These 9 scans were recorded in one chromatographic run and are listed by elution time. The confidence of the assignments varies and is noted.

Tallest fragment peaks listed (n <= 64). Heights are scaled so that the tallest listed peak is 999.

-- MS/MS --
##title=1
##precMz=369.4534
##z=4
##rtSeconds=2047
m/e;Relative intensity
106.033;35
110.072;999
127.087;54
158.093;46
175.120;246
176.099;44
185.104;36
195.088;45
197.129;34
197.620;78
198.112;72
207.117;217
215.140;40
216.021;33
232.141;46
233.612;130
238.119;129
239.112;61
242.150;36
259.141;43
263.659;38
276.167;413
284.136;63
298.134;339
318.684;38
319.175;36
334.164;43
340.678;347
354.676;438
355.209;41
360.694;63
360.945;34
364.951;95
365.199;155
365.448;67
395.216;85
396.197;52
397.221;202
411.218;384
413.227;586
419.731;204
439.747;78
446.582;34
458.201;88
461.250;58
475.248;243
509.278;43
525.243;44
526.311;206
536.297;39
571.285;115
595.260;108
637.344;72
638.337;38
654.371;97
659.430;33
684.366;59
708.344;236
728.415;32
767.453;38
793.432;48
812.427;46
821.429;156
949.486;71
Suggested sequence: HGRN(+0.98)EILQIHTR 98%
Modifications: deamidation on N4; Share of listed intensity explained: 75%; Bonds covered: 11 of 11; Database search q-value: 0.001; Neutral mass: 1473.784 Da
Annotated peaks:
y1 +R: 175.120
y2 +T: 276.167
y3 +H: 413.227
y3^2+: 207.117
y4 +I: 526.311
y4^2+: 263.659
y5 +Q: 654.371
y6 +L: 767.453
y11^3+: 446.582
b2 +HG: 195.088
b3^2+ +R: 176.099
b4^2+ +N(+0.98): 233.612
b5 +E: 595.260
b5^2+: 298.134
b6 +I: 708.344
b6^2+: 354.676
b7 +L: 821.429
b7^2+: 411.218
b8 +Q: 949.486
b8^2+: 475.248
y1-NH3: 158.093
y2-NH3: 259.141
y3-H2O: 395.216
y3-NH3: 396.197
y3-H2O^2+: 198.112
y5-NH3: 637.344
y5-H2O^2+: 318.684
y5-NH3^2+: 319.175
b3-NH3: 334.164
a7: 793.432
parent-H2O^4+: 364.951
parent-NH3^4+: 365.199
HT internal: 239.112
LQ internal: 242.150
GRN(+0.98)E internal: 458.201
immonium H: 110.072
parent-NH3^4+ 13C: 365.448

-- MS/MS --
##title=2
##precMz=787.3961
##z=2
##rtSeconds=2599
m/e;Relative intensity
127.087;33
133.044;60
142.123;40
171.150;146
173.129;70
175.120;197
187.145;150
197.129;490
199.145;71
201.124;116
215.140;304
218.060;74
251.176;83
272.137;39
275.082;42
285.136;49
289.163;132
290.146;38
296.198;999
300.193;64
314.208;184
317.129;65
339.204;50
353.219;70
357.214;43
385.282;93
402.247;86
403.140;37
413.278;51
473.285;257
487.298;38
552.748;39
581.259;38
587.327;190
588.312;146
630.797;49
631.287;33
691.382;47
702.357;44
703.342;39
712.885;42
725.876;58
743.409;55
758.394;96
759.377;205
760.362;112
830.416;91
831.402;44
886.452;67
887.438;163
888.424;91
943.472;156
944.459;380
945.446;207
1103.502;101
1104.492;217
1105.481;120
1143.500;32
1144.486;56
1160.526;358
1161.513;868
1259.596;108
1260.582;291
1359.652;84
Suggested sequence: ITVVGC(+57.02)GGAGN(+0.98)NAINR 50%; alternatively ITVVGC(+57.02)GGAGNN(+0.98)AINR 50%
The site of the modification is ambiguous.
Neutral mass: 1572.778 Da
Annotated peaks for the leading candidate:
y1 +R: 175.120
y2 +N: 289.163
y3 +I: 402.247
y4 +A: 473.285
y5 +N: 587.327
y6 +N(+0.98): 702.357
y7 +G: 759.377
y8 +A: 830.416
y9 +G: 887.438
y10 +G: 944.459
y11 +C(+57.02): 1104.492
y11^2+: 552.748
y12 +G: 1161.513
y12^2+: 581.259
y13 +V: 1260.582
y13^2+: 630.797
y14 +V: 1359.652
b2 +IT: 215.140
b3 +V: 314.208
b4 +V: 413.278
y2-NH3: 272.137
y12-NH3: 1144.486
b2-H2O: 197.129
b3-H2O: 296.198
a2: 187.145
a4: 385.282
VV-CO internal: 171.150
TV-CO internal: 173.129
VV internal: 199.145
TV internal: 201.124
GC(+57.02) internal: 218.060
GC(+57.02)G internal: 275.082
TVV internal: 300.193
VGC(+57.02) internal: 317.129
TVVG internal: 357.214
immonium C(cam): 133.044

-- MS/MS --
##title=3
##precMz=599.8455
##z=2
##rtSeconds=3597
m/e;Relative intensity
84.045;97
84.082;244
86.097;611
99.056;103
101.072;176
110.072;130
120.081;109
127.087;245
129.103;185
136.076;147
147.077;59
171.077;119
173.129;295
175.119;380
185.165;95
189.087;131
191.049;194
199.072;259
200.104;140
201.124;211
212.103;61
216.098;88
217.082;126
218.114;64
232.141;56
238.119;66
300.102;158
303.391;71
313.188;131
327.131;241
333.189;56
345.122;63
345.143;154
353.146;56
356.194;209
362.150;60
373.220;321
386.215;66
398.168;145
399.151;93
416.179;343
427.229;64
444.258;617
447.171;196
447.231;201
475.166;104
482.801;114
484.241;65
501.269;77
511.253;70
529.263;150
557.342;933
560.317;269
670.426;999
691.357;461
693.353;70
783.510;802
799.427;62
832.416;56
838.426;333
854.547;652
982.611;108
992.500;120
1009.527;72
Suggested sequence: N(+0.98)TQALILAPTR 98%
Modifications: deamidation on N1; Share of listed intensity explained: 62%; Bonds covered: 8 of 10; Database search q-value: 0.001; Neutral mass: 1197.676 Da
Annotated peaks:
y1 +R: 175.119
y3 +PT: 373.220
y4 +A: 444.258
y5 +L: 557.342
y6 +I: 670.426
y7 +L: 783.510
y8 +A: 854.547
y9 +Q: 982.611
b2 +N(+0.98)T: 217.082
b3 +Q: 345.143
b4 +A: 416.179
b5 +L: 529.263
y3-NH3: 356.194
y4-NH3: 427.229
y9-H2O^2+: 482.801
b2-H2O: 199.072
b3-H2O: 327.131
b4-H2O: 398.168
b4-NH3: 399.151
b5-H2O: 511.253
a2: 189.087
a5: 501.269
QA internal: 200.104
QAL internal: 313.188
immonium Q-NH3: 84.045
immonium L/I: 86.097
immonium Q: 101.072

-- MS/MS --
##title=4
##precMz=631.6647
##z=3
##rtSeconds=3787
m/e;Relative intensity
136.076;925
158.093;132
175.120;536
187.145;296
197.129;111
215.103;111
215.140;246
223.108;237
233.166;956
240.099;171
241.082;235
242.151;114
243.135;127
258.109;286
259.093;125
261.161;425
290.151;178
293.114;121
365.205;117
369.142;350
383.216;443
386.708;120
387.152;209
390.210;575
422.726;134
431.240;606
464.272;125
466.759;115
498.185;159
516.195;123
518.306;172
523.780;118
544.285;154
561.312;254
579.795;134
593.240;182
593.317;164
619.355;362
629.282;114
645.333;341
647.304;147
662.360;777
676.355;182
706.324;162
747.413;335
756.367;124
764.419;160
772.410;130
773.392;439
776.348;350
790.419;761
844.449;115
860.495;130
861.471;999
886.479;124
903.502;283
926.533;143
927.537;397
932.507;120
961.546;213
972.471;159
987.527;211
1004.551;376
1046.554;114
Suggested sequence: FLEEQEITLQTK(+43.01)SQR 90%
Modifications: carbamylation on K12; Share of listed intensity explained: 52%; Bonds covered: 9 of 14; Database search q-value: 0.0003; Neutral mass: 1891.972 Da
Annotated peaks:
y1 +R: 175.120
y4 +K(+43.01)SQ: 561.312
y5 +T: 662.360
y6 +Q: 790.419
y7 +L: 903.502
y8 +T: 1004.551
b2 +FL: 261.161
b5 +EEQ: 647.304
b6 +E: 776.348
y1-NH3: 158.093
y4-NH3: 544.285
y5-NH3: 645.333
y6-H2O: 772.410
y6-NH3: 773.392
y6-H2O^2+: 386.708
y7-NH3: 886.479
y8-NH3: 987.527
b8-H2O: 972.471
a2: 233.166
IT-CO internal: 187.145
IT-H2O internal: 197.129
IT internal: 215.140
EQ-H2O internal: 240.099
EE-H2O internal: 241.082
LQ internal: 242.151
LE internal: 243.135
EQ internal: 258.109
EE internal: 259.093
EEQ-H2O internal: 369.142
EEQ internal: 387.152
EEQE internal: 516.195

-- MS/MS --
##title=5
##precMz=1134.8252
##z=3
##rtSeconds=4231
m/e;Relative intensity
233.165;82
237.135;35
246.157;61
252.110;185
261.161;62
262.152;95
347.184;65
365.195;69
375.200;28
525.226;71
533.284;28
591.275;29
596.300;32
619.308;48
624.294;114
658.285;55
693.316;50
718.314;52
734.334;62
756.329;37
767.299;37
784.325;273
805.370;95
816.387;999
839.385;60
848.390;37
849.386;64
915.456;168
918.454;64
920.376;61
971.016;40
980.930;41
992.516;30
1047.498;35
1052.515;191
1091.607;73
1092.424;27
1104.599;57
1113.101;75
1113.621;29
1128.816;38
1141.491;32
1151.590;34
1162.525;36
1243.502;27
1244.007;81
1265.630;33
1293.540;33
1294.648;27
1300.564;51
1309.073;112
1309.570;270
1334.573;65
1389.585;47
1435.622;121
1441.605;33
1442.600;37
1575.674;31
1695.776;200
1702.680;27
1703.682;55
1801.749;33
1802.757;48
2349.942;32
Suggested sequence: HNLC(+57.02)VC(+57.02)PPYNADFDGDEMNVHVPQSEEAR at M+2 90%; alternatively HNLC(+57.02)VC(+57.02)PPYN(+0.98)ADFDGDEMNVHVPQSEEAR at M+1 5%
The 1 Da shift has two readings: isotope or deamidation.
Modifications: carbamidomethylation on C4 and carbamidomethylation on C6; Share of listed intensity explained: 62%; Bonds covered: 16 of 28; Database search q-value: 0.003; Neutral mass: 3401.454 Da (M+2 peak)
Annotated peaks for the leading candidate:
y2 +AR: 246.157
y3 +E: 375.200
y5 +SE: 591.275
y7 +PQ: 816.387
y8 +V: 915.456
y9 +H: 1052.515
y10 +V: 1151.590
y11 +N: 1265.630
y15^2+: 849.386
y23^2+: 1309.073
b2 +HN: 252.110
b3 +L: 365.195
b4 +C(+57.02): 525.226
b5 +V: 624.294
b6 +C(+57.02): 784.325
b9 +PPY: 1141.491
b12 +NAD: 1441.605
b21^2+: 1243.502
y23-NH3^2+: 1300.564
b3-H2O: 347.184
b6-NH3: 767.299
a5: 596.300
a6: 756.329
VH internal: 237.135
PPYNAD internal: 658.285
b21^2+ 13C: 1244.007
y23^2+ 13C: 1309.570
b12 13C: 1442.600

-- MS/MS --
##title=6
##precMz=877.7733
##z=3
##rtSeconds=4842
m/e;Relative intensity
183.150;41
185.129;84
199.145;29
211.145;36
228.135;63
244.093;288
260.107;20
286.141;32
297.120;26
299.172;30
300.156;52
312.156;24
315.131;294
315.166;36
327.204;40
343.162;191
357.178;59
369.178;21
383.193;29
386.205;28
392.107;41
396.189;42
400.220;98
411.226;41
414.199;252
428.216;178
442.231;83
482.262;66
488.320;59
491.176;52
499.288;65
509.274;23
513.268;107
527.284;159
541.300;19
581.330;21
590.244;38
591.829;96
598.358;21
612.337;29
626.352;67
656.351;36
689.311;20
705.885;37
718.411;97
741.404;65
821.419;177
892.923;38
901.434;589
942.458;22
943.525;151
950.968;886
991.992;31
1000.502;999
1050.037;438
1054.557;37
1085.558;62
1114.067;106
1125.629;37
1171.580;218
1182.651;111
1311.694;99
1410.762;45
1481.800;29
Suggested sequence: none found
Neutral mass: 2630.298 Da

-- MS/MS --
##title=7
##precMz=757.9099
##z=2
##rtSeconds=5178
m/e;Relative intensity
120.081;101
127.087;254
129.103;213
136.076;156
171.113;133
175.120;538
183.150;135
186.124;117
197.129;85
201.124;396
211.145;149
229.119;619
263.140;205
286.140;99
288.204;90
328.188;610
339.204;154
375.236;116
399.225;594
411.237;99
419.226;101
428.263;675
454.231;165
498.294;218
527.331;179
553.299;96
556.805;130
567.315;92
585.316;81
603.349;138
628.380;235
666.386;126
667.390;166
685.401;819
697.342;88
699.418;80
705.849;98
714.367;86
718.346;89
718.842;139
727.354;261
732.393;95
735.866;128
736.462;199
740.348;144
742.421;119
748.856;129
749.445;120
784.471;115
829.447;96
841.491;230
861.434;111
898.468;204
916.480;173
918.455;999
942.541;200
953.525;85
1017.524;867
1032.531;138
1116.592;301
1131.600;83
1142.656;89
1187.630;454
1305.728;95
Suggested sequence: DLVAVVGEEALTE(+14.02)R 90%
Modifications: methylation on E13; Share of listed intensity explained: 45%; Bonds covered: 10 of 13; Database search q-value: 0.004; Protein: A-type ATP synthase subunit B (atpB, Q6LYE6); Taxon: Methanococcus maripaludis; Neutral mass: 1513.805 Da
Annotated peaks:
y1 +R: 175.120
y3 +TE(+14.02): 419.226
y5 +AL: 603.349
y6 +E: 732.393
y7 +E: 861.434
y8 +G: 918.455
y9 +V: 1017.524
y10 +V: 1116.592
y11 +A: 1187.630
b2 +DL: 229.119
b3 +V: 328.188
b4 +A: 399.225
b5 +V: 498.294
y11-H2O^2+: 585.316
a2: 201.124
VA internal: 171.113
VGE internal: 286.140

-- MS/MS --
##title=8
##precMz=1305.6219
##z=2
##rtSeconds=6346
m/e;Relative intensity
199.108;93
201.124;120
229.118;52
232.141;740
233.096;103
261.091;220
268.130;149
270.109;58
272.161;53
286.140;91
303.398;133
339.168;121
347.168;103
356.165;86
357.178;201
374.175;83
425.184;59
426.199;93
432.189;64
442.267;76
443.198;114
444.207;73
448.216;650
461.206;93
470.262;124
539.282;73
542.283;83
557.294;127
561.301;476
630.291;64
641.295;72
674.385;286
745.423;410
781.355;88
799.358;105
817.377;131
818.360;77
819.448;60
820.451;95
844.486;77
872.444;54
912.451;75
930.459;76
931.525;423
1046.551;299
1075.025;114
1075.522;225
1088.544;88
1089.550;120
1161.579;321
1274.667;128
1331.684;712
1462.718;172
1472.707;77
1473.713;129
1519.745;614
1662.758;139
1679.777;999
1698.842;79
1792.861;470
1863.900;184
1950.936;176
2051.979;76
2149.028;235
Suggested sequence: EMLSPTSAIC(+57.02)GMGLDDSVALITDGR at M+1 99%
Modifications: carbamidomethylation on C10; Share of listed intensity explained: 84%; Bonds covered: 22 of 24; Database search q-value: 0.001; Protein: Dihydroxy-acid dehydratase (ilvD, Q6M0F3); Taxon: Methanococcus maripaludis; Neutral mass: 2609.229 Da (M+1 peak)
Annotated peaks:
y2 +GR: 232.141
y3 +D: 347.168
y4 +T: 448.216
y5 +I: 561.301
y6 +L: 674.385
y7 +A: 745.423
y8 +V: 844.486
y9 +S: 931.525
y10 +D: 1046.551
y11 +D: 1161.579
y12 +L: 1274.667
y13 +G: 1331.684
y14 +M: 1462.718
y15 +G: 1519.745
y16 +C(+57.02): 1679.777
y17 +I: 1792.861
y18 +A: 1863.900
y19 +S: 1950.936
y20 +T: 2051.979
y21 +P: 2149.028
y21^2+: 1075.025
b2 +EM: 261.091
b3 +L: 374.175
b4 +S: 461.206
b8: 817.377
b9 +I: 930.459
y16-NH3: 1662.758
b3-H2O: 356.165
b4-H2O: 443.198
b6-H2O: 641.295
b9-H2O: 912.451
a2: 233.096
PT internal: 199.108
LS internal: 201.124
LD internal: 229.118
SPT-H2O internal: 268.130
SAI internal: 272.161
SPT internal: 286.140
PTSA internal: 357.178
SAIC(+57.02) internal: 432.189
PTSAI internal: 470.262
PTSAIC(+57.02) internal: 630.291
y21^2+ 13C: 1075.522

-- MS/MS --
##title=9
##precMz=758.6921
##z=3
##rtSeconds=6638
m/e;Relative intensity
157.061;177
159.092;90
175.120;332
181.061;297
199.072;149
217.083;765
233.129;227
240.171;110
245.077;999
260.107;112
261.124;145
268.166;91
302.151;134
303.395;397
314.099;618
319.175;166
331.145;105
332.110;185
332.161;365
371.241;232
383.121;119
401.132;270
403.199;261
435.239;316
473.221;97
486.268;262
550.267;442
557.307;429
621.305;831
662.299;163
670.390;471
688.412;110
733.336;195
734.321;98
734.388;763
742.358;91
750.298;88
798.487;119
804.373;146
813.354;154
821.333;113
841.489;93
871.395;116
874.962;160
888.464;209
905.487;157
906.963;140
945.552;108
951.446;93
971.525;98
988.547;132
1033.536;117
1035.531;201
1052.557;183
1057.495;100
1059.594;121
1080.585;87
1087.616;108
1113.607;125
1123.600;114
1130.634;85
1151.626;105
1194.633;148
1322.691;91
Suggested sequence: DESSPYAAMQAAFK(+43.01)IADLM(+15.99)R 90%
Modifications: carbamylation on K14 and oxidation on M19; Share of listed intensity explained: 72%; Bonds covered: 14 of 19; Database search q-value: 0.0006; Protein: Small ribosomal subunit protein uS11 (rps11, Q6LXM9); Taxon: Methanococcus maripaludis; Neutral mass: 2273.054 Da
Annotated peaks:
y1 +R: 175.120
y3 +LM(+15.99): 435.239
y4 +D: 550.267
y5 +A: 621.305
y6 +I: 734.388
y7 +K(+43.01): 905.487
y8 +F: 1052.557
y9 +A: 1123.600
y10 +A: 1194.633
y11 +Q: 1322.691
b2 +DE: 245.077
b3 +S: 332.110
b7: 750.298
b8 +A: 821.333
y3-CH4SO: 371.241
y4-CH4SO: 486.268
y5-CH4SO: 557.307
y5-H2O^2+: 302.151
y6-CH4SO: 670.390
y7-CH4SO: 841.489
y7-NH3: 888.464
y8-NH3: 1035.531
y9-CH4SO: 1059.594
y10-CH4SO: 1130.634
b3-H2O: 314.099
b4-H2O: 401.132
a2: 217.083
PY-CO internal: 233.129
MQ internal: 260.107
PY internal: 261.124
FK(+43.01) internal: 319.175
AMQ internal: 331.145
PYA internal: 332.161
PYAA internal: 403.199
PYAAMQ internal: 662.299

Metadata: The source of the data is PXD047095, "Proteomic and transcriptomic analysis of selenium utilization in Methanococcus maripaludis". Sample from Methanococcus maripaludis. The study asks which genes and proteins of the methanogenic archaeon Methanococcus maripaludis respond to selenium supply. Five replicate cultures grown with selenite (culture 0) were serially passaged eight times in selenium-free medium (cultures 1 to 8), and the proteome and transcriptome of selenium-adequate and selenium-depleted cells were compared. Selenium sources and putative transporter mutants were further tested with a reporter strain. Cell pellets lysed in urea/thiourea, reduced with DTT, alkylated with iodoacetamide, trypsin digested, ZipTip C18 desalted; nanoLC on Acclaim PepMap C18 with label-free DDA on a Q Exactive HF via NanoMate. Sample details: strain: JJ (DSM 2067); genome: CP026606; material: cells; medium: McSe medium. Digestion enzyme: trypsin. Fragmentation used: HCD.